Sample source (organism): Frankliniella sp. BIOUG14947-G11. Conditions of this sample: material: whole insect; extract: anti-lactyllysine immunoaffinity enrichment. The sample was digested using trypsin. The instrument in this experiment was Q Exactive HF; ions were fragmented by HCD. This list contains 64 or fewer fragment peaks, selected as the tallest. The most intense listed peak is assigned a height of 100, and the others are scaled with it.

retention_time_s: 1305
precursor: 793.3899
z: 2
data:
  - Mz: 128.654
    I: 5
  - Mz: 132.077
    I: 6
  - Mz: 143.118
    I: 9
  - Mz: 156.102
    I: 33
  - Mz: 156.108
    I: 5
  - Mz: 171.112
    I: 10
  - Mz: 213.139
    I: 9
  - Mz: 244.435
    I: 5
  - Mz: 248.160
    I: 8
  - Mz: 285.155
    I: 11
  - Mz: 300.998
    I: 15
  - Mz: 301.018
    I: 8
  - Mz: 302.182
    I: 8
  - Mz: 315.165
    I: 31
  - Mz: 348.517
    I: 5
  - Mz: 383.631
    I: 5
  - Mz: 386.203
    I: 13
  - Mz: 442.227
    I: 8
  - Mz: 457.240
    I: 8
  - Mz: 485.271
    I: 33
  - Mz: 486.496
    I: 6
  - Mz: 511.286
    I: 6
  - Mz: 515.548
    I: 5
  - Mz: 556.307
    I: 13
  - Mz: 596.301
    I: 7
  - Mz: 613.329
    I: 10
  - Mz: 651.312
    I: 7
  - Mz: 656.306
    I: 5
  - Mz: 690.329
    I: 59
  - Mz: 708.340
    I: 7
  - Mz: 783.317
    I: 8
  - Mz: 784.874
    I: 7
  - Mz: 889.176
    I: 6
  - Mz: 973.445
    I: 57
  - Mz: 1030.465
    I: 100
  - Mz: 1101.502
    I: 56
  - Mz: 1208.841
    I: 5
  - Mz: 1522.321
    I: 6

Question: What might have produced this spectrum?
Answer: AVNK(lac)AGPGEPSEETK (confidence 0.90)

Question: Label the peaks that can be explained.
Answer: y10+ at 1030.47; y6+ at 690.33; y9+ at 973.45; y11+ at 1101.50; b4+ at 485.27; NK(lac) internal at 315.17; NK(lac)A internal at 386.20; b5+ at 556.31; b3+ at 285.16; b2+ at 171.11; b6+ at 613.33; a2+ at 143.12; y2+ at 248.16; precursor-NH3++ at 784.87; y12++ at 651.31; b6-NH3+ at 596.30; y13++ at 708.34

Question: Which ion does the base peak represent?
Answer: What appears at m/z 1030.465 is y10+, namely the last 10 residues (GPGEPSEETK), charge 1+.